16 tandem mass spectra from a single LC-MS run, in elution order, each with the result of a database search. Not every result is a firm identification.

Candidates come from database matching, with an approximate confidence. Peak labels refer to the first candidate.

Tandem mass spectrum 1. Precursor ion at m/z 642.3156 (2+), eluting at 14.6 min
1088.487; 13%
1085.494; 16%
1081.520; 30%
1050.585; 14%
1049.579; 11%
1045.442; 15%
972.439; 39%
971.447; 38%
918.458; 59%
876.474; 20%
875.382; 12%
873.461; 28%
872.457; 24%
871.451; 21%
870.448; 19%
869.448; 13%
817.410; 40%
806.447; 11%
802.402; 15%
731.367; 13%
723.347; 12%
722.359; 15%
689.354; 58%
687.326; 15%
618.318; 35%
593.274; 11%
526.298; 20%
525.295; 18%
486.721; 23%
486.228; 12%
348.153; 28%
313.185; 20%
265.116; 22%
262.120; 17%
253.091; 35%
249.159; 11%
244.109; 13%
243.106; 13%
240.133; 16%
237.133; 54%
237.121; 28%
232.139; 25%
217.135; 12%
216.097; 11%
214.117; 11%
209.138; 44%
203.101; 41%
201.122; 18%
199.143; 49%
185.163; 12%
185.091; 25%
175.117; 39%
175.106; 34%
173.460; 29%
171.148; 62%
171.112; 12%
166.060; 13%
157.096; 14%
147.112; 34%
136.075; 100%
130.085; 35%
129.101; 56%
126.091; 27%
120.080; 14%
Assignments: {"175.117": "y1 +R", "618.318": "y5", "689.354": "y6 +A", "817.410": "y7 +Q", "918.458": "y8 +T", "1081.520": "y9 +Y", "203.101": "b2 +TT", "185.091": "b2-H2O", "348.153": "b3-H2O", "175.106": "a2", "136.075": "immonium Y"}
Sequence: TTYTQATQ[+0.9840]NVR
Match probability: 0.60
Not ruled out: TTYTQATQN[+0.9840]VR - 0.35

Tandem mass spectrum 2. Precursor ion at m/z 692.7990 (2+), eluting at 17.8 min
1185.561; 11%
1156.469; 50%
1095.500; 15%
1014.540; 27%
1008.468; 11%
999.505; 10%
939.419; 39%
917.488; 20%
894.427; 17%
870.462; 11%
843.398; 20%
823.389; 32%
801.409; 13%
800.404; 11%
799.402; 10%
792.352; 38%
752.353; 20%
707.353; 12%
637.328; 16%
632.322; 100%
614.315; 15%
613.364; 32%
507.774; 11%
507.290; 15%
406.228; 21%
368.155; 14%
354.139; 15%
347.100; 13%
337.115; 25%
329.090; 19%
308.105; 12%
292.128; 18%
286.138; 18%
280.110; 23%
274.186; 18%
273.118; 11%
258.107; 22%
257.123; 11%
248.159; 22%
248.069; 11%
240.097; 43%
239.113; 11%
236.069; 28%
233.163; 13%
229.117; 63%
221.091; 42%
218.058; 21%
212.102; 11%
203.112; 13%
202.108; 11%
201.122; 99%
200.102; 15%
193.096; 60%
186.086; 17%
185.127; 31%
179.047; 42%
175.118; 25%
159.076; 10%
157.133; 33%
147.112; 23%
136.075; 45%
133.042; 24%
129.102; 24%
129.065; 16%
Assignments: {"147.112": "y1 +K", "248.159": "y2 +T", "406.228": "y4 +GT", "632.322": "y6 +PE", "792.352": "y7 +C[+57.0215]", "939.419": "y8 +F", "1156.469": "y10 +GC[+57.0215]", "229.117": "b2 +VE", "286.138": "b3 +G", "129.102": "y1-H2O", "614.315": "y6-H2O", "201.122": "a2", "329.090": "int(EGC[+57.0215]-H2O)", "347.100": "int(EGC[+57.0215])", "133.042": "immonium C(cam)"}
Sequence: VEGC[+57.0215]FC[+57.0215]PEGTTK
Match probability: 0.99
Not ruled out: none found
Calculated monoisotopic mass: 1383.5799 Da; Mass error: +2.6 ppm; Cleavage: one end was not made by the enzyme

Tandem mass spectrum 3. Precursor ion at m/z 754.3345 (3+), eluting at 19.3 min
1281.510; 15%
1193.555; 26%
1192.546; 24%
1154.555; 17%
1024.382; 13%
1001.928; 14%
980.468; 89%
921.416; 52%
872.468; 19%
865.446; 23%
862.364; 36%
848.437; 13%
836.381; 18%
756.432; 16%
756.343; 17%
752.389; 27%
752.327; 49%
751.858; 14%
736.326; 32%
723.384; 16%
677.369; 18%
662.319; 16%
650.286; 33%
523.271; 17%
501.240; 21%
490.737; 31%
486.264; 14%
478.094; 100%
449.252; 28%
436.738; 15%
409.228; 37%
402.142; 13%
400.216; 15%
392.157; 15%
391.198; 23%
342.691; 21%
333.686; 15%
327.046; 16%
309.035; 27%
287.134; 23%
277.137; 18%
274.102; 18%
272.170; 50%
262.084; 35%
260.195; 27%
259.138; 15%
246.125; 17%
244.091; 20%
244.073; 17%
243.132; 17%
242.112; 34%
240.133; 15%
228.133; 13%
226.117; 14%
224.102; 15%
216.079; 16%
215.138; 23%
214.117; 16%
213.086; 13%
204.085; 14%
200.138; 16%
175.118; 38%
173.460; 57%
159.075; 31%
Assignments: {"175.118": "y1 +R", "409.228": "y3 +PH", "523.271": "y4 +N", "723.384": "y6 +SL", "980.468": "y8 +PC[+57.0215]", "490.737": "y8²⁺", "1192.546": "y10 +PD", "921.416": "y16²⁺", "159.075": "b2 +AS", "1281.510": "b12", "242.112": "b3-H2O", "402.142": "b4-H2O", "650.286": "int(PDVSHN)", "1193.555": "y10 isotope"}
Sequence: ASTC[+57.0215]PDVSHNPDPC[+57.0215]SLNPHR
Match probability: 0.90
Not ruled out: none found
Calculated monoisotopic mass: 2259.9749 Da; Mass error: +3.0 ppm; Cleavage: one end was not made by the enzyme

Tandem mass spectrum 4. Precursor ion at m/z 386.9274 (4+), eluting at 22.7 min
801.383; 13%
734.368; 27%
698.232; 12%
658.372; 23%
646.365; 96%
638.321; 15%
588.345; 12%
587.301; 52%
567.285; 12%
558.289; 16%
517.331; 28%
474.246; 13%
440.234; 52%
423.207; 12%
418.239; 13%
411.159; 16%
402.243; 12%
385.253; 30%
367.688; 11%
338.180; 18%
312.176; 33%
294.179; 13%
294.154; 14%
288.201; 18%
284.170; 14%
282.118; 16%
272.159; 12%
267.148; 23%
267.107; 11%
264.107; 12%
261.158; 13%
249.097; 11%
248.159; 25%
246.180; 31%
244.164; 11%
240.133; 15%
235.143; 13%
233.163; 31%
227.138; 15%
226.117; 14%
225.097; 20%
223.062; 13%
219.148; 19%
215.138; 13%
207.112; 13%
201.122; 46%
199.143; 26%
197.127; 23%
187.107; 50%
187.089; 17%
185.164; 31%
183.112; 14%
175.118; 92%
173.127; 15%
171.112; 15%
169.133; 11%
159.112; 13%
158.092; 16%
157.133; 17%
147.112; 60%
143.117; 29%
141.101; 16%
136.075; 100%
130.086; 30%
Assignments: {"175.118": "y1 +R", "312.176": "y2 +H", "440.234": "y3 +Q", "587.301": "y4 +F", "294.154": "y4²⁺", "734.368": "y5 +F", "367.688": "y5²⁺", "282.118": "b3 +GSH", "411.159": "b4 +E", "698.232": "b7 +N[+0.9840]GD", "158.092": "y1-NH3", "423.207": "y3-NH3", "264.107": "b3-H2O"}
Sequence: GSHEN[+0.9840]GDIFFQHR
Match probability: 0.90
Not ruled out: none found
Calculated monoisotopic mass: 1543.6804 Da; Mass error: +0.1 ppm

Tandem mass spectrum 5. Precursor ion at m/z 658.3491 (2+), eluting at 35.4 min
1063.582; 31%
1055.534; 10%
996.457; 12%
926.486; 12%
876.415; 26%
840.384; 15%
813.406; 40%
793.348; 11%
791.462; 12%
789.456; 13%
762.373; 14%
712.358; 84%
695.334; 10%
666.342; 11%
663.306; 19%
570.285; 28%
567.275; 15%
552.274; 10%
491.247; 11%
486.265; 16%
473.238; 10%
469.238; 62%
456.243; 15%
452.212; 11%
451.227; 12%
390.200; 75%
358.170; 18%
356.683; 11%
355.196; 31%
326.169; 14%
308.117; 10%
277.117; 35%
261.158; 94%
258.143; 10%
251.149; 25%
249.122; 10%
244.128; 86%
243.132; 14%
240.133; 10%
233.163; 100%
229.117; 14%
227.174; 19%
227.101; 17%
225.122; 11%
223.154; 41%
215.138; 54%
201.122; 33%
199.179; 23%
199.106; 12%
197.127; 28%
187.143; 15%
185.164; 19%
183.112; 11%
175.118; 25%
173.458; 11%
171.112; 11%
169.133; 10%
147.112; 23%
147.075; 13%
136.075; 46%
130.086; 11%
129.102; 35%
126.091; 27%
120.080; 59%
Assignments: {"147.075": "y1 +Q", "244.128": "y2 +P", "358.170": "y3 +N", "486.265": "y4 +K", "712.358": "y6 +PE", "356.683": "y6²⁺", "813.406": "y7 +T", "926.486": "y8 +I", "1055.534": "y9 +E", "261.158": "b2 +LF", "390.200": "b3 +E", "227.101": "y2-NH3", "469.238": "y4-NH3", "695.334": "y6-NH3", "233.163": "a2", "171.112": "int(TP-CO)", "187.143": "int(IT-CO)", "197.127": "int(IT-H2O)", "199.106": "int(TP)", "215.138": "int(IT)", "225.122": "int(EI-H2O)", "240.133": "int(EK-H2O)", "243.132": "int(EI)", "249.122": "int(FE-CO)", "258.143": "int(EK)", "277.117": "int(FE)", "355.196": "int(PEK)", "456.243": "int(TPEK)", "491.247": "int(FEIT)", "120.080": "immonium F"}
Sequence: LFEITPEKNPQ
Match probability: 0.99
Not ruled out: none found
Calculated monoisotopic mass: 1314.6820 Da; Mass error: +1.3 ppm; Cleavage: one end was not made by the enzyme

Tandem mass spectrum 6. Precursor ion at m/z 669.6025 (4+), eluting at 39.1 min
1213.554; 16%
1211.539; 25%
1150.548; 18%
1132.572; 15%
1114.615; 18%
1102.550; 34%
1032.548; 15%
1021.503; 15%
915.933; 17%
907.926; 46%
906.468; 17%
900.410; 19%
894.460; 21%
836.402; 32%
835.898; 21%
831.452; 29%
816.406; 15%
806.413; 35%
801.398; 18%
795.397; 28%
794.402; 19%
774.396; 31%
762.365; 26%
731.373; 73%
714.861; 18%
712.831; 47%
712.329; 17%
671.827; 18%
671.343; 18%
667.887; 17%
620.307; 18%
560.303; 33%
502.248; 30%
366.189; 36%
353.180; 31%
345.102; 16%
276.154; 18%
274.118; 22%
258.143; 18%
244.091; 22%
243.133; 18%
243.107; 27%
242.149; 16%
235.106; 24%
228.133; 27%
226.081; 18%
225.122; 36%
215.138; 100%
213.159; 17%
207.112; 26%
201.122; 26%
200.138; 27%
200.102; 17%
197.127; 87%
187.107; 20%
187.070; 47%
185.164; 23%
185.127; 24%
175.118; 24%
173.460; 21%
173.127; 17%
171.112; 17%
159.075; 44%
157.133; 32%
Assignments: {"731.373": "y6", "366.189": "y6²⁺", "1102.550": "y11", "620.307": "y12²⁺ +H", "831.452": "y16²⁺", "243.133": "b2 +EI", "225.122": "b2-H2O", "353.180": "b3-H2O", "215.138": "a2", "258.143": "int(SGI)"}
Sequence: EIQNQTN[+0.9840]GKPLVLHGGSGIPQEMVK
Match probability: 0.45
Not ruled out: EIQN[+0.9840]QTNGKPLVLHGGSGIPQEMVK - 0.10; something else - 0.45

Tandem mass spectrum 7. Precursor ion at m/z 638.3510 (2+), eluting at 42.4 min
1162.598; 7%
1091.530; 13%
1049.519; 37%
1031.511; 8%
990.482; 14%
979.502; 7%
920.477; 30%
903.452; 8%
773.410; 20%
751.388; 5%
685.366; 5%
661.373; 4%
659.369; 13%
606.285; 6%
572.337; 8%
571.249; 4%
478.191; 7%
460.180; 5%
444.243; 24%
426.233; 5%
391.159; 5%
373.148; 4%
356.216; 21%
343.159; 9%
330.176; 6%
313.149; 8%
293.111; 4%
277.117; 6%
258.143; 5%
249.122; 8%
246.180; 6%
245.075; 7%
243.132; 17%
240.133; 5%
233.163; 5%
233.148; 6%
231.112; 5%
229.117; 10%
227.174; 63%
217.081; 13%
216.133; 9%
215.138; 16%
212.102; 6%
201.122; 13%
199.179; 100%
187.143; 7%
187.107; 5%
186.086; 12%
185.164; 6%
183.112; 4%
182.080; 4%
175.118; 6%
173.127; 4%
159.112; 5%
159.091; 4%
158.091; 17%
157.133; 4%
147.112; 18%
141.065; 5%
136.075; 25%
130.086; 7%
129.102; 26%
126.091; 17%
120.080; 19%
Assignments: {"233.148": "y2 +TL", "444.243": "y4 +PN", "572.337": "y5 +K", "659.369": "y6 +S", "773.410": "y7 +N", "920.477": "y8 +F", "1049.519": "y9 +E", "1162.598": "y10 +L", "227.174": "b2 +IL", "356.216": "b3 +E", "215.138": "y2-H2O", "426.233": "y4-H2O", "903.452": "y8-NH3", "1031.511": "y9-H2O", "199.179": "a2", "212.102": "int(PN)", "216.133": "int(SK)", "243.132": "int(LE)", "249.122": "int(EF-CO)", "277.117": "int(EF)", "313.149": "int(PNT)", "330.176": "int(NSK)", "373.148": "int(EFN-H2O)", "391.159": "int(EFN)", "478.191": "int(EFNS)", "120.080": "immonium F"}
Sequence: ILEFNSKPNTL
Match probability: 0.99
Not ruled out: none found
Calculated monoisotopic mass: 1274.6871 Da; Mass error: +0.3 ppm; Cleavage: one end was not made by the enzyme

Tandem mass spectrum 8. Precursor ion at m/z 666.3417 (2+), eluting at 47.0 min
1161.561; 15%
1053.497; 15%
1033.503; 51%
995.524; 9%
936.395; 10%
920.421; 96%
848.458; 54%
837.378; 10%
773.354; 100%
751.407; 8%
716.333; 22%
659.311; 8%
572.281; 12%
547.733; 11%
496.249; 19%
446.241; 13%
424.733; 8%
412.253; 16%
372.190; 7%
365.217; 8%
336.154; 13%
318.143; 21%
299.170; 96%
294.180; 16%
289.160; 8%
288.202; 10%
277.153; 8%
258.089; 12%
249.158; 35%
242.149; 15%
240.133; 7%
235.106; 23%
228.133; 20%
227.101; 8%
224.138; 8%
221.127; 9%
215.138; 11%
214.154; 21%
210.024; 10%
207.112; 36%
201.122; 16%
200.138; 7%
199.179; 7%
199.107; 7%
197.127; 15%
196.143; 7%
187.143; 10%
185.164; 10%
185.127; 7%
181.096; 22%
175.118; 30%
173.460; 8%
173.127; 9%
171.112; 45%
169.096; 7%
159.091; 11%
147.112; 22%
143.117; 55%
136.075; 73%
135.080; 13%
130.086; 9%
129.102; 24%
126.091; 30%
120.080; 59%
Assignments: {"175.118": "y1 +R", "496.249": "y4 +GYT", "659.311": "y5 +Y", "716.333": "y6 +G", "773.354": "y7 +G", "185.127": "b2 +AI", "136.075": "immonium Y"}
Sequence: AIQLMGGYGYTR at M+2
Match probability: 0.99
Not ruled out: none found
Calculated monoisotopic mass: 1328.6547 Da

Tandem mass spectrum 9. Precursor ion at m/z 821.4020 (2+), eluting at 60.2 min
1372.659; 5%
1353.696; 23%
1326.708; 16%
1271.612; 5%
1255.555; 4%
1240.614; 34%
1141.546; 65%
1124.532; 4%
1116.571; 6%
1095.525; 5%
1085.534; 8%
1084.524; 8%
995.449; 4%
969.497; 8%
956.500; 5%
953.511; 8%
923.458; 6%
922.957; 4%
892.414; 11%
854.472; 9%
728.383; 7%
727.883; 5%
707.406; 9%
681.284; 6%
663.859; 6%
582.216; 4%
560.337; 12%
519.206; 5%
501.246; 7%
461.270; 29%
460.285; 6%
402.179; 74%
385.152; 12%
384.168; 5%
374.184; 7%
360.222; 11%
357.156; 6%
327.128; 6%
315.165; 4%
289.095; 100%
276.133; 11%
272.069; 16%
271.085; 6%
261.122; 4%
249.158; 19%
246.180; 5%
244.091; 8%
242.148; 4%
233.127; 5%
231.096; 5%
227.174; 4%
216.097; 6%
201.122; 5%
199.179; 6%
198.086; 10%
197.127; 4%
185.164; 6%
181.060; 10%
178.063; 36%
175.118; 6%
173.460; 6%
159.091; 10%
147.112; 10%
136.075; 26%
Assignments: {"147.112": "y1 +K", "246.180": "y2 +V", "360.222": "y3 +N", "461.270": "y4 +T", "560.337": "y5 +V", "707.406": "y6 +F", "854.472": "y7 +F", "969.497": "y8 +D", "1084.524": "y9 +D", "1141.546": "y10 +G", "1240.614": "y11 +V", "1353.696": "y12 +L", "289.095": "b2 +C[+57.0215]Q", "402.179": "b3 +L", "501.246": "b4 +V", "271.085": "b2-H2O", "272.069": "b2-NH3", "384.168": "b3-H2O", "385.152": "b3-NH3", "374.184": "a3", "198.086": "int(TN-H2O)", "201.122": "int(VT)", "216.097": "int(TN)", "242.148": "int(QL)", "315.165": "int(VTN)", "1085.534": "y9 isotope"}
Sequence: C[+57.0215]QLVGDDFFVTNVK
Match probability: 0.75
Not ruled out: something else - 0.25

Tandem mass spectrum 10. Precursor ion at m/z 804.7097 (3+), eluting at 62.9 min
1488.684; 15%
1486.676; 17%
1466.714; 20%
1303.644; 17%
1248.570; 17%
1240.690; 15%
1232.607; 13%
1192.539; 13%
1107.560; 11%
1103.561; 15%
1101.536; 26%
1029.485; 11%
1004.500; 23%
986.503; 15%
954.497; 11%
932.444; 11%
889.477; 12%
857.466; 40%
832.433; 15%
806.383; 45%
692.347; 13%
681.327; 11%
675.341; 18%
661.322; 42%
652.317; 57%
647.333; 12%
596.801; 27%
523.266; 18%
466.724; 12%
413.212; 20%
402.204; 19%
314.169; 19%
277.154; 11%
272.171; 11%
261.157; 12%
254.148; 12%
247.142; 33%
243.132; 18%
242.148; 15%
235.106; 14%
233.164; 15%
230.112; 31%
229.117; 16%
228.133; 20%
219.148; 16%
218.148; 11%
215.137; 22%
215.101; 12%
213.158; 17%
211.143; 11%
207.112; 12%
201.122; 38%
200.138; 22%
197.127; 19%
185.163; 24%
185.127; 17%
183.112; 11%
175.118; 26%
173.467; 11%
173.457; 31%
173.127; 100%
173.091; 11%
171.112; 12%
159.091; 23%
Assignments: {"413.212": "y3 +HEK", "207.112": "y3²⁺", "675.341": "y5 +YV", "889.477": "y7 +TI", "1004.500": "y8 +D", "1103.561": "y9 +V", "1232.607": "y10 +E", "1303.644": "y11 +A", "1466.714": "y12 +Y", "201.122": "b2 +TV", "183.112": "b2-H2O", "173.127": "a2"}
Sequence: TVEDEEGSVYAEVDTIYVHEK
Match probability: 0.90
Not ruled out: none found
Calculated monoisotopic mass: 2411.1016 Da; Mass error: +2.3 ppm; Cleavage: one end was not made by the enzyme

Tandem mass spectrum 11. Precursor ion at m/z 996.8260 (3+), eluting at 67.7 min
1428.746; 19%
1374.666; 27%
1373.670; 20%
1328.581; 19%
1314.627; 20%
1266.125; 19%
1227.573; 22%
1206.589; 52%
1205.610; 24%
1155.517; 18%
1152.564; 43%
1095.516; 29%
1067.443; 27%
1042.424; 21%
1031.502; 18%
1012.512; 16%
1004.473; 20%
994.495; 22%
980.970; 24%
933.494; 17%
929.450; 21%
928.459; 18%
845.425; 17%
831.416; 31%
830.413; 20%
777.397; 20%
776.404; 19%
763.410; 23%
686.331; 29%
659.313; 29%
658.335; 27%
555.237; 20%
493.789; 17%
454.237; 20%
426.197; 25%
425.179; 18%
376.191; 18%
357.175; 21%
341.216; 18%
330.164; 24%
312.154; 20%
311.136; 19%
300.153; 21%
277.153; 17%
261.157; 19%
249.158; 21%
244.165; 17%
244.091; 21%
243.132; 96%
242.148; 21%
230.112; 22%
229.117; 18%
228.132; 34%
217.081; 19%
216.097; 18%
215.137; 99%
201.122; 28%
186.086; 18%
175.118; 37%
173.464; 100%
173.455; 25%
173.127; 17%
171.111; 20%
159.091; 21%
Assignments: {"175.118": "y1 +R", "1206.589": "y11", "830.413": "y15²⁺", "1095.516": "y19²⁺", "1373.670": "y25²⁺", "243.132": "b2 +IE", "330.164": "b3 +S", "686.331": "b7", "928.459": "b9 +IE", "312.154": "b3-H2O", "555.237": "b6-H2O", "215.137": "a2", "658.335": "a7", "228.132": "int(GGL)", "244.091": "int(EGG)", "341.216": "int(GGLI)", "357.175": "int(EGGL)", "454.237": "int(PNNK)", "159.091": "immonium W"}
Sequence: IESEGGLIETWNPNNKPFQ[+0.9840]C[+57.0215]AGVALSR
Match probability: 0.65
Not ruled out: IESEGGLIETWNPNN[+0.9840]KPFQC[+57.0215]AGVALSR - 0.10; IESEGGLIETWNPN[+0.9840]NKPFQC[+57.0215]AGVALSR - 0.05; something else - 0.20

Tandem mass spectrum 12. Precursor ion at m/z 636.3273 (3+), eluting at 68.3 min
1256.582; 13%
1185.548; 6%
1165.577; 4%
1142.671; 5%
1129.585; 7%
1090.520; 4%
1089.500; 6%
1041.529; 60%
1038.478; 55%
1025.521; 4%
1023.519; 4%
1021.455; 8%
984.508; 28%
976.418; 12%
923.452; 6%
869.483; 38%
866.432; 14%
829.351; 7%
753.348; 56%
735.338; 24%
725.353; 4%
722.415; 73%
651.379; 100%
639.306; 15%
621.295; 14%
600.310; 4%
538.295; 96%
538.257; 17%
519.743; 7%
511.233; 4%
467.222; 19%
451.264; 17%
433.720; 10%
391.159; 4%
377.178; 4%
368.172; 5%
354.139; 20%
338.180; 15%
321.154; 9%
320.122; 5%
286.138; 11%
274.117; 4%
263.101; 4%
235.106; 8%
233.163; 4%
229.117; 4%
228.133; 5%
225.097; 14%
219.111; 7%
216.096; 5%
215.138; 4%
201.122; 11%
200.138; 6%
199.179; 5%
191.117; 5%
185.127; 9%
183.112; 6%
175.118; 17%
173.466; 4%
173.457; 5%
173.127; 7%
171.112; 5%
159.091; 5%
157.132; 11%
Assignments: {"175.118": "y1 +R", "338.180": "y2 +Y", "451.264": "y3 +L", "538.295": "y4 +S", "651.379": "y5 +I", "722.415": "y6 +A", "869.483": "y7 +F", "984.508": "y8 +D", "1041.529": "y9 +G", "225.097": "b2 +SH", "354.139": "b3 +E", "467.222": "b4 +I", "538.257": "b5 +A", "639.306": "b6 +T", "753.348": "b7 +N", "377.178": "b7²⁺", "866.432": "b8 +L", "433.720": "b8²⁺", "923.452": "b9 +G", "1038.478": "b10 +D", "519.743": "b10²⁺", "1185.548": "b11 +F", "1256.582": "b12 +A", "321.154": "y2-NH3", "1023.519": "y9-H2O", "621.295": "b6-H2O", "735.338": "b7-H2O", "368.172": "b7-H2O²⁺", "1021.455": "b10-NH3", "511.233": "b10-NH3²⁺", "725.353": "a7", "157.132": "int(IA-CO)", "171.112": "int(LG)", "173.127": "int(IS-CO)", "183.112": "int(IS-H2O)", "185.127": "int(IA)", "191.117": "int(FA-CO)", "200.138": "int(NL-CO)", "201.122": "int(IS)", "216.096": "int(TN)", "219.111": "int(FA)", "228.133": "int(NL)", "235.106": "int(DF-CO)", "263.101": "int(DF)", "286.138": "int(LGD)", "320.122": "int(GDF)", "391.159": "int(GDFA)"}
Sequence: SHEIATNLGDFAISLYR
Match probability: 0.99
Not ruled out: none found
Calculated monoisotopic mass: 1905.9585 Da; Mass error: +0.8 ppm; Cleavage: one end was not made by the enzyme

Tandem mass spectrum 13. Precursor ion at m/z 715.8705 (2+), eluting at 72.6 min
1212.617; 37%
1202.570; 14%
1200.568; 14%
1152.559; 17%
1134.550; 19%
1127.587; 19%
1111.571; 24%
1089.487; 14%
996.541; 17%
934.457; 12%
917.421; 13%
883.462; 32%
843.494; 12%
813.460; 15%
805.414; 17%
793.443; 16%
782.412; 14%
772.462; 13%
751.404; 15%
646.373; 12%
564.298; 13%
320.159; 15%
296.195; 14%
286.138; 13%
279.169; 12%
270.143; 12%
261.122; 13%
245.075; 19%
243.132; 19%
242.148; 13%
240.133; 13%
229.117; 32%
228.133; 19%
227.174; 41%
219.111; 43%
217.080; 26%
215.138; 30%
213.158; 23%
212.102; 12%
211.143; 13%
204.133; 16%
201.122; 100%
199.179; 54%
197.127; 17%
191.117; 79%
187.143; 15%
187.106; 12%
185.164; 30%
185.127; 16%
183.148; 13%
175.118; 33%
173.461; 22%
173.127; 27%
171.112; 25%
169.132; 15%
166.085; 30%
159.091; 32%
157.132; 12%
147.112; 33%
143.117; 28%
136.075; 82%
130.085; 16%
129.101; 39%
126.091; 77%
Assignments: {"166.085": "y1 +F", "279.169": "y2 +I", "782.412": "y6", "883.462": "y7 +T", "996.541": "y8 +L", "1111.571": "y9 +D", "1212.617": "y10 +T", "219.111": "b2 +AF", "320.159": "b3 +T", "805.414": "b7", "1152.559": "b10 +PYS", "1134.550": "b10-H2O", "191.117": "a2", "136.075": "immonium Y"}
Sequence: AFTDLTRPYSIF
Match probability: 0.99
Not ruled out: none found
Calculated monoisotopic mass: 1429.7242 Da; Mass error: +1.6 ppm; Cleavage: one end was not made by the enzyme

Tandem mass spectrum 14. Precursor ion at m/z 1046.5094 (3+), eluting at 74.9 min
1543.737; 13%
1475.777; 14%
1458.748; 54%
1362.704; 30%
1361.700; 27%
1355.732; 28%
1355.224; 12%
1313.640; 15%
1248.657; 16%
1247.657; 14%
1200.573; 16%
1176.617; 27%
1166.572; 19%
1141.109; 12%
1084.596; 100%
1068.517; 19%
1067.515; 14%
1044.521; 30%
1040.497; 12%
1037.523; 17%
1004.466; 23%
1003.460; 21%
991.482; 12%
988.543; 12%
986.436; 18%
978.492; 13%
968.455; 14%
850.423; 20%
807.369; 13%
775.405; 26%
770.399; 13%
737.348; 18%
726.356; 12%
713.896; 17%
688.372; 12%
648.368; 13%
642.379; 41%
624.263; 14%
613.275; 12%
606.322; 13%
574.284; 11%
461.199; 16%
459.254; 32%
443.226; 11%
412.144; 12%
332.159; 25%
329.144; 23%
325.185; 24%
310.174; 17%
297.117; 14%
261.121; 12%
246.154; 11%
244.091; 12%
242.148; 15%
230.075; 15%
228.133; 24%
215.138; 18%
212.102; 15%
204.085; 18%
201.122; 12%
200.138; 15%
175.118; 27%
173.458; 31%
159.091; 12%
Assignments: {"310.174": "y2 +YK", "688.372": "y5 +HQI", "775.405": "y6 +S", "1037.523": "y8 +YV", "1166.572": "y9 +E", "1313.640": "y10 +F", "1543.737": "y12 +TE", "991.482": "y25³⁺", "261.121": "b2 +YP", "332.159": "b3 +A", "624.263": "b5 +YE", "737.348": "b6 +I", "850.423": "b7 +L", "978.492": "b8 +Q"}
Sequence: YPAYEILQQNGSDITEFEYVSHQIYK at M+2
Match probability: 0.80
Not ruled out: YPAYEILQQN[+0.9840]GSDITEFEYVSHQIYK at M+1 - 0.20

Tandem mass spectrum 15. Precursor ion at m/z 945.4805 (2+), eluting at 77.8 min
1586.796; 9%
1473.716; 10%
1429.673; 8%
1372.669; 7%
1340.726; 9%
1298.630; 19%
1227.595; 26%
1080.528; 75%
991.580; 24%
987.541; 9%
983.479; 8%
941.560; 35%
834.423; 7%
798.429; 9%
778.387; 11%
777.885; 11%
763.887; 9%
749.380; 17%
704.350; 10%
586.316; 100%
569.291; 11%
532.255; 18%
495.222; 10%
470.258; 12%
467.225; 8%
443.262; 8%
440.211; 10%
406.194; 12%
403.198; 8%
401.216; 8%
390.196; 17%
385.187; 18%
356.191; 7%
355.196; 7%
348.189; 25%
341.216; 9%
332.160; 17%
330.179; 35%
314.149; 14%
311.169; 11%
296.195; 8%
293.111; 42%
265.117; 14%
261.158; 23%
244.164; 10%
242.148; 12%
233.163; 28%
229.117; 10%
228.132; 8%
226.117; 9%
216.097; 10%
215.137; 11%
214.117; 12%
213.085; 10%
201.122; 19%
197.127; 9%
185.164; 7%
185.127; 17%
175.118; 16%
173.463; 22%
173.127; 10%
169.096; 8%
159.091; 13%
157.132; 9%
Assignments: {"390.196": "y3 +NEK", "586.316": "y5 +PV", "749.380": "y6 +Y", "983.479": "y8 +SF", "1080.528": "y9 +P", "1227.595": "y10 +F", "1298.630": "y11 +A", "1429.673": "y12 +M", "261.158": "b2 +FL", "348.189": "b3 +S", "569.291": "y5-NH3", "532.255": "y9-NH3²⁺", "330.179": "b3-H2O", "443.262": "b4-H2O", "233.163": "a2", "173.127": "int(LS-CO)", "197.127": "int(PV)", "201.122": "int(LS)", "214.117": "int(VN)", "311.169": "int(PVN)", "314.149": "int(SLM-H2O)", "332.160": "int(SLM)", "403.198": "int(SLMA)", "440.211": "int(PVNE)", "495.222": "int(PSFY)"}
Sequence: FLSLMAFPSFYPVNEK
Match probability: 0.99
Not ruled out: none found
Calculated monoisotopic mass: 1888.9433 Da; Mass error: +1.6 ppm; Cleavage: one end was not made by the enzyme

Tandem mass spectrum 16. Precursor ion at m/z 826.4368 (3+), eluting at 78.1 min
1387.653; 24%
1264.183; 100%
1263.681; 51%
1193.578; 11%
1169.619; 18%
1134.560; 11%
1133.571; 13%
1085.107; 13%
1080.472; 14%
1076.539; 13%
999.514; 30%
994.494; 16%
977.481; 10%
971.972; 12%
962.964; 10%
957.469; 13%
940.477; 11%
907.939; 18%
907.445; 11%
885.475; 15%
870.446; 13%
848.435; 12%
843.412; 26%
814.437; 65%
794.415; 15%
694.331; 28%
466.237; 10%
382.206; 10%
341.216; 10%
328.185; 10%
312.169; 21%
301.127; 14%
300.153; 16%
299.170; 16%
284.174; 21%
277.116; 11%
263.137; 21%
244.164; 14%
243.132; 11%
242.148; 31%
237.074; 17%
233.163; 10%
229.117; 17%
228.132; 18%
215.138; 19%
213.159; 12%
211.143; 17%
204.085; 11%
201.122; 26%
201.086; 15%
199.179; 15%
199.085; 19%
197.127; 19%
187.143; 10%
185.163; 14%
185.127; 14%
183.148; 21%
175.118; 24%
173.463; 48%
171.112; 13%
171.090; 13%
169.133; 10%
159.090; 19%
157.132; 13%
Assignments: {"175.118": "y1 +R", "814.437": "y7", "885.475": "y8 +A", "999.514": "y9 +N", "1169.619": "y11 +GL", "1080.472": "b10"}
Sequence: MGNFEAYGPILLGLNAPINDLSR at M+2
Match probability: 0.90
Not ruled out: none found
Calculated monoisotopic mass: 2474.2628 Da

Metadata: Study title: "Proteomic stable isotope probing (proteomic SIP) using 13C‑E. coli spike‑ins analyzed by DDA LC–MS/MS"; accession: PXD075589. Fecal and culture pellets lysed in SDS/DTT with sonication, TCA/acetone precipitation, urea resolubilisation, iodoacetamide alkylation, FASP trypsin digestion, desalting; spike-in mixes analysed by nanoLC-MS/MS (XSelect CSH C18) on Orbitrap Fusion in DDA mode. Sample conditions: organism: mouse gut microbiome with Escherichia coli spike-in; material: feces peptides spiked with E. coli peptides; treatment: 13C-labeled E. coli peptide spike-in; dose: 50 atom% 13C. enzyme=trypsin. Fragmentation: HCD; instrument: Orbitrap Fusion.